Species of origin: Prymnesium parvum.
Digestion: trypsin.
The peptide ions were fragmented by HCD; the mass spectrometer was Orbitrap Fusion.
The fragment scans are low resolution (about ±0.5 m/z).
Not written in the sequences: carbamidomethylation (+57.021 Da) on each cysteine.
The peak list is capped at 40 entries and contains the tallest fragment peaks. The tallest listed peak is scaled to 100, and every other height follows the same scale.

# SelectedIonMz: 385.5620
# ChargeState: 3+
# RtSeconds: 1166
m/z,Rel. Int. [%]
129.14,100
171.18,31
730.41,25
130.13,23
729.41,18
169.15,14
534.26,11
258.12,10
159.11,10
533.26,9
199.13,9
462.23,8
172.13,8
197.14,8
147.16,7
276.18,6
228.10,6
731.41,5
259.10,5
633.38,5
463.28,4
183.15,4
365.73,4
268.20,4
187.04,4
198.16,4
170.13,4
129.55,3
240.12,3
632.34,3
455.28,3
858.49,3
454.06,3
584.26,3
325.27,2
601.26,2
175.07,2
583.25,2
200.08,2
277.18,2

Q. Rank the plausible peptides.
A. VVVKPVAGEEK [secure]

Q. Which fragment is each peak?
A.
mz,ion
147.16,y1
276.18,y2
462.23,y4
533.26,y5
632.34,y6
729.41,y7
199.13,b2
129.14,y1-H2O
171.18,a2
258.12,y2-H2O or y5-H2O^2+

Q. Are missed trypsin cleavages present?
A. No missed cleavages.

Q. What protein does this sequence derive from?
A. V-type proton ATPase subunit E (AB1Y20_000141, A0AB34K799), residues 129 to 139.